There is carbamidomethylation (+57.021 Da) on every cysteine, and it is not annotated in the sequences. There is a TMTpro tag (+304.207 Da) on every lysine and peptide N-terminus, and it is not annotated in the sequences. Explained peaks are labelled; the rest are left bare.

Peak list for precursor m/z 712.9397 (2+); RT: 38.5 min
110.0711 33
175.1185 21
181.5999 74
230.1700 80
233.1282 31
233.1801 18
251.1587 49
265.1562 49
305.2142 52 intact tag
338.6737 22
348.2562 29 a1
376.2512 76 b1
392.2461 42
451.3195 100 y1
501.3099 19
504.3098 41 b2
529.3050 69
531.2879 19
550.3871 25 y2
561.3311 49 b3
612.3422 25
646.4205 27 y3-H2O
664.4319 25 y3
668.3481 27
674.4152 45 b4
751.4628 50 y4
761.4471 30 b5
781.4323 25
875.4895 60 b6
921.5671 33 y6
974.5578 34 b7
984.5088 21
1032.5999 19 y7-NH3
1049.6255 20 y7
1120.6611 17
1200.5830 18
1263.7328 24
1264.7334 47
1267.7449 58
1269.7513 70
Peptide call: AQGLSNVK (firm)
PTMs: only the fixed ones
Error: +0.3 ppm
Explained intensity: 45%
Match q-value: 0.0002
Protein match: Methyltransferase-like 26 (Mettl26, Q9DCS2)
Residues: 73-80
Measured neutral mass: 1423.865 Da

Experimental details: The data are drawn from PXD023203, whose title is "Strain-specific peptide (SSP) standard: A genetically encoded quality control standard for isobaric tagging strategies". The biological source of the sample is Mus musculus. Sample conditions: material: liver; mixed channels: liver from 8 mouse strains (129S1/SvImJ, A/J, C57BL/6J, CAST/EiJ, NOD/ShiLtJ, NZO/HlLtJ, PWK/PhJ, WSB/EiJ). Proteins were digested with trypsin. Data were collected with HCD fragmentation on Orbitrap Eclipse.